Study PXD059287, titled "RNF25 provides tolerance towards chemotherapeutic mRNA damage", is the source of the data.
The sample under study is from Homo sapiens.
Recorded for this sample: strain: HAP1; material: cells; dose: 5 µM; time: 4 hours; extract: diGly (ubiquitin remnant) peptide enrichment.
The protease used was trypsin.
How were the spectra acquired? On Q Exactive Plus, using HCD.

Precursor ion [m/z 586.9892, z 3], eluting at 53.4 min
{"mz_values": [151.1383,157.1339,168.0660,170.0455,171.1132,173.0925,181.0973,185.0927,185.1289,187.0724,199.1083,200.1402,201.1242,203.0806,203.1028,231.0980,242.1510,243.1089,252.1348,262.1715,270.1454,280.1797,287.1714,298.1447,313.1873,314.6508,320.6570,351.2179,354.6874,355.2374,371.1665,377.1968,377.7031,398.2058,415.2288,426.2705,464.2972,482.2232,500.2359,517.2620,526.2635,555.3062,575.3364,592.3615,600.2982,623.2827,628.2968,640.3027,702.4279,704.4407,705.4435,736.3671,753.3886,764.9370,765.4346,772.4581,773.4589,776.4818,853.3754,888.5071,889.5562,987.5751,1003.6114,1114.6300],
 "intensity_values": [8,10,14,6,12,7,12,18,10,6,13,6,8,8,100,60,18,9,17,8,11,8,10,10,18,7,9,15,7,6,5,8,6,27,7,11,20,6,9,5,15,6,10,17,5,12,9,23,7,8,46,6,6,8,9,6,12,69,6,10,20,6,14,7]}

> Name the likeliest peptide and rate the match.
TEPTAQQNLALQLAEK(+4) (confident, 99%)

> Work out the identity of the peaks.
151.14 y(1)
157.13 internal-LA-CO
171.11 internal-PT-CO
173.09 internal-TA
181.10 internal-PT-H2O
185.13 internal-LA
199.11 internal-PT
203.10 a(2)
231.10 b(2)
242.15 internal-LQ
243.11 internal-QN
252.13 internal-PTA-H2O
262.17 y(2)-H2O
270.15 internal-PTA
280.18 y(2)
313.19 internal-ALQ
351.22 y(3)
355.24 internal-LQL
371.17 internal-QQN
398.21 internal-PTAQ
426.27 internal-LALQ
464.30 y(4)
482.22 b(5)-H2O
500.24 b(5)
526.26 internal-PTAQQ
575.34 y(5)-NH3
592.36 y(5)
600.30 a(6)
628.30 b(6)
640.30 internal-PTAQQN
705.44 y(6)
764.94 y(14)++
765.43 y(14)++ iso1
776.48 y(7)
853.38 b(8)-NH3
1003.61 y(9)

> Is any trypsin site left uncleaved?
There are none.

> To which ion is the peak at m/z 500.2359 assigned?
The annotation at m/z 500.2359 is b(5), which stands for the first 5 residues (TEPTA), charge 1+.

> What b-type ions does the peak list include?
b2, b5 and b6.